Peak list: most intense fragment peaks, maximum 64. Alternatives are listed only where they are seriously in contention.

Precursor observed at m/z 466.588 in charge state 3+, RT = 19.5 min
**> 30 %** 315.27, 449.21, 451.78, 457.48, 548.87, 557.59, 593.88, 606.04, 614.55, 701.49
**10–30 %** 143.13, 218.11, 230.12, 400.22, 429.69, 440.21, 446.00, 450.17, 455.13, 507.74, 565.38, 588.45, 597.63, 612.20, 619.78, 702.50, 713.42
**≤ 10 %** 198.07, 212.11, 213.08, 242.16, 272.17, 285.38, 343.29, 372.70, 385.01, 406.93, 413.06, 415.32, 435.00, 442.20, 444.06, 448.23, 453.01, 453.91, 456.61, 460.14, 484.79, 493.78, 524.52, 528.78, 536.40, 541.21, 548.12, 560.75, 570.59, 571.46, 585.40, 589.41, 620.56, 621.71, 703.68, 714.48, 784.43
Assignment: (+57.02)-INQQLDTKQPR, 80%
Marked peaks: y2 = 272.17 | y3 = 400.22 | y5++ = 315.27 | y6++ = 372.70 | y7++ = 429.69 | y9++ = 557.59 | y10++ = 614.55 | b4 = 541.21 | a1 or b2++ = 143.13 | b10++ or y5-NH3 = 612.20

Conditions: The sample originates from Mus musculus. Recorded for this sample: strain: C57BL/6J; material: soleus muscle; treatment: hindlimb unloading. The proteins were cleaved with trypsin. Measurements were performed with LTQ Orbitrap Elite as the instrument. Fragment tolerance: 0.5 m/z.